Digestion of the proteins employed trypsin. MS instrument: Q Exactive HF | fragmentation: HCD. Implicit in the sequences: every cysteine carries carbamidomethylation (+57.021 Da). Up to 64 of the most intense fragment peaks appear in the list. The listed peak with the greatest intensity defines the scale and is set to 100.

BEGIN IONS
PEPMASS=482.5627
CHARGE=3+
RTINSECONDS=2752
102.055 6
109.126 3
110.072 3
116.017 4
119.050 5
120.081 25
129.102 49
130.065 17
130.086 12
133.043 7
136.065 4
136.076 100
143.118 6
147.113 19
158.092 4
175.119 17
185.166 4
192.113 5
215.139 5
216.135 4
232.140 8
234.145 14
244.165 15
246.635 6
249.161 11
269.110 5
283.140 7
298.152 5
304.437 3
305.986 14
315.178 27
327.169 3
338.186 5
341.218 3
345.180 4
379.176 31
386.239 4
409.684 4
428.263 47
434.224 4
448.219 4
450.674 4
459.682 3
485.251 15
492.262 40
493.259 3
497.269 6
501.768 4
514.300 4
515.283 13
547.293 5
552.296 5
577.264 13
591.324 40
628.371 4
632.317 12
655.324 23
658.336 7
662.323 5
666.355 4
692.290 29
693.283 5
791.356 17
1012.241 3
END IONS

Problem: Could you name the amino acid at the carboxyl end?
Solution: It is arginine (R).

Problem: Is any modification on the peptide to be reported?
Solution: The answer is yes: oxidation on M10.

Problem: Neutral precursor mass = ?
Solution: 1444.666 Da, obtained as 3 × (m/z − 1.00728).

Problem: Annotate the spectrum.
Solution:
175.119 → y1 +R
232.140 → y2 +G
379.176 → y3 +M[Oxidation]
492.262 → y4 +I
246.635 → y4^2+
655.324 → y5 +Y
448.219 → b4
577.264 → b5 +E
692.290 → b6 +D
791.356 → b7 +V
158.092 → y1-17
315.178 → y3-64
428.263 → y4-64
591.324 → y5-64
283.140 → b3-18
102.055 → Imm-E
120.081 → Imm-F
136.076 → Imm-Y

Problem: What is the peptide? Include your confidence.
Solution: DGKFEDVYIM[Oxidation]GR
Confidence: very high
Other contenders: none in contention

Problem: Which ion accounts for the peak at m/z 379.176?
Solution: Identity of m/z 379.176: y3 - the last 3 residues (MGR), charge 1+.